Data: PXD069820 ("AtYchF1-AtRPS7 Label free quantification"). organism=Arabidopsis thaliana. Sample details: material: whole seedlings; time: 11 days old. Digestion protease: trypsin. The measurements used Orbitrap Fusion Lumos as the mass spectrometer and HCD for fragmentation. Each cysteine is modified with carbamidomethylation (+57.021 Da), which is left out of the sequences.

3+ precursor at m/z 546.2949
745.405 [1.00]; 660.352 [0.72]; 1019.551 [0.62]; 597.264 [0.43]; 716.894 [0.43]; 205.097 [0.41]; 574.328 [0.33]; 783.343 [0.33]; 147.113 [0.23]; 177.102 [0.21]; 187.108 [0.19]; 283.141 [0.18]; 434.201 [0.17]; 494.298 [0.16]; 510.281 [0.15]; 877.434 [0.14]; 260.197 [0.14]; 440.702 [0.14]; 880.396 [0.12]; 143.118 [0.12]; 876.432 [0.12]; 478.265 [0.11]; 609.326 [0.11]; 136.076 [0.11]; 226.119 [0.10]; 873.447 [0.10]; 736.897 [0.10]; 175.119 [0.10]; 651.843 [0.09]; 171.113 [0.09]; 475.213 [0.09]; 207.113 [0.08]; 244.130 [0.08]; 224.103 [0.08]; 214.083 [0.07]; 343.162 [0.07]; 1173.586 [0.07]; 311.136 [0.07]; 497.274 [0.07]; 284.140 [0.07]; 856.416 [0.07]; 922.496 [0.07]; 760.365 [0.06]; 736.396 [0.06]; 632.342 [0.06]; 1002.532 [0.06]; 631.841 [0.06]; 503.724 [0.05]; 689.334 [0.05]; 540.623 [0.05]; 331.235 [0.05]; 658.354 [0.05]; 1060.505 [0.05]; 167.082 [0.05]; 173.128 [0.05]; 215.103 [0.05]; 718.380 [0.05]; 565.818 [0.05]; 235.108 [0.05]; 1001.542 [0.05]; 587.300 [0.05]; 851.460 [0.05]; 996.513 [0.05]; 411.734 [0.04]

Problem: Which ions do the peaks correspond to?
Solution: y14 2+ at 745.405 | y12 2+ at 660.352 | y9 at 1019.551 | y13 2+ at 716.894 | b2 at 205.097 | y10 2+ at 574.328 | y1 at 147.113 | a2 at 177.102 | int. PAN at 283.141 | y4 at 494.298 | y9 2+ at 510.281 | y2 at 260.197 | int. GL-CO at 143.118 | y13 3+ at 478.265 | y5 at 609.326 | Y immonium at 136.076 | y14-NH3 2+ at 736.897 | y12-NH3 2+ at 651.843 | int. GL at 171.113 | int. YA-CO at 207.113 | int. DK at 244.130 | int. GLGD at 343.162 | y14 3+ at 497.274 | y8 at 922.496 | y14-H2O 2+ at 736.396 | y11 2+ iso1 at 632.342 | y9-NH3 at 1002.532 | y11 2+ at 631.841 | precursor-NH3 3+ at 540.623 | y3 at 331.235 | y10-NH3 2+ at 565.818 | int. YA at 235.108 | y9-H2O at 1001.542 | y7 at 851.460

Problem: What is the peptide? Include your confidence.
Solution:
1. FGLGDKPANKDYALK	0.99